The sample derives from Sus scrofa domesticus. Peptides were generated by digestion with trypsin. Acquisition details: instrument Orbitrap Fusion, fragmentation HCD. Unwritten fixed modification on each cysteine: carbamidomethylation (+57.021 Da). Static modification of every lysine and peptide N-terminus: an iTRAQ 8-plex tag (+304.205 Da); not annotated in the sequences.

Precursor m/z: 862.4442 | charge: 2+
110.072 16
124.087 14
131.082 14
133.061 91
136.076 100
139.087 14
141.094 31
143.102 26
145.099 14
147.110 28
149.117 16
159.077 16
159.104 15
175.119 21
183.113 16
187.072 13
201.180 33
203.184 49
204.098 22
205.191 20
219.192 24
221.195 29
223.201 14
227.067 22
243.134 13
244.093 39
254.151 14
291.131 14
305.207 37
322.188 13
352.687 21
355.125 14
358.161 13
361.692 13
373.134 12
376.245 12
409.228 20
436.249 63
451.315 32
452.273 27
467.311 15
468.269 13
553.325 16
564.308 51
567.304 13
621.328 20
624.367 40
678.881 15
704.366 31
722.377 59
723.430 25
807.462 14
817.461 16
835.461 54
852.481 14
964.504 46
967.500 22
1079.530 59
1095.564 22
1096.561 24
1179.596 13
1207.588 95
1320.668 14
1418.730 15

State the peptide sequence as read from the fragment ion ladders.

Precursor m/z 862.4442 at 2+ works out to 1722.874 Da neutral mass.

y series, read from the C-terminus, beginning at water plus a proton (19.018):
y1 133.061: +114.043 = N
y2 204.098: +71.037 = A
y3 291.131: +87.033 = S
How far from the last y ion to MH+? 1432.75 = a gap, left open

b series read N-terminus first; origin at a proton (1.007):
b1 436.249: +435.242 = M with the terminal +304.21
b2 564.308: +128.059 = Q
b3 621.328: +57.020 = G
b4 722.377: +101.049 = T
b5 835.461: +113.084 = L/I
b6 964.504: +129.043 = E
b7 1079.530: +115.026 = D
b8 1207.588: +128.058 = Q
b9 1320.668: +113.080 = L/I

From b 1320.668, y 291.131 and the neutral mass: 113.09 = L/I

The matched sequence, MQGTLEDQIISAN, has a theoretical mass of 1722.877 Da. These steps cannot tell L from I.

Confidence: 99%
Fragment assignments: y1 = 133.06, y2-NH3 = 187.07, y2 = 204.10, y3 = 291.13, internal EDQ-H2O = 355.13, internal LED = 358.16, internal EDQ = 373.13, b1 = 436.25, b2 = 564.31, b3 = 621.33, b4-H2O = 704.37, b4 = 722.38, a5 = 807.46, b5-H2O = 817.46, b5 = 835.46, b6 = 964.50, b7 = 1079.53, a8 = 1179.60, b8 = 1207.59, b9 = 1320.67